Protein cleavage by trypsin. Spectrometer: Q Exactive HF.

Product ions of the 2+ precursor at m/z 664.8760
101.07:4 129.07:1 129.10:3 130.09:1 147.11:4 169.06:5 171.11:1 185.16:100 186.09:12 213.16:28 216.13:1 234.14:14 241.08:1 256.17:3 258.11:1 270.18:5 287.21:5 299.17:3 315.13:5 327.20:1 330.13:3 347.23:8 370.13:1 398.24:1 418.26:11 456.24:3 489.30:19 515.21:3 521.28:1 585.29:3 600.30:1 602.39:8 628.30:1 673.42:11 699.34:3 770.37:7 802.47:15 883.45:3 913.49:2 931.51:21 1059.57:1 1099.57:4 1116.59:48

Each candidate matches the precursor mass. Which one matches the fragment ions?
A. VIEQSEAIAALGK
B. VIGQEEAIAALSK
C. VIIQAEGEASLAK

B, that is, VIGQEEAIAALSK.

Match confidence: very high, 99%
Assigned peaks: {"185.16": "a2+", "1116.59": "y11+", "213.16": "b2+", "931.51": "y9+", "489.30": "y5+", "802.47": "y8+", "234.14": "y2+", "186.09": "int. GQ", "673.42": "y7+", "418.26": "y4+", "602.39": "y6+", "347.23": "y3+", "270.18": "b3+", "315.13": "int. GQE", "1099.57": "y11-NH3+", "101.07": "immonium Q", "147.11": "y1+", "299.17": "int. IGQ", "256.17": "int. AIA", "330.13": "int. EEA", "129.10": "y1-H2O+", "913.49": "y9-H2O+", "171.11": "int. IG", "130.09": "y1-NH3+", "327.20": "int. AIAA", "521.28": "y10-H2O++", "1059.57": "y10+", "216.13": "y2-H2O+", "398.24": "b4+", "258.11": "int. QE"}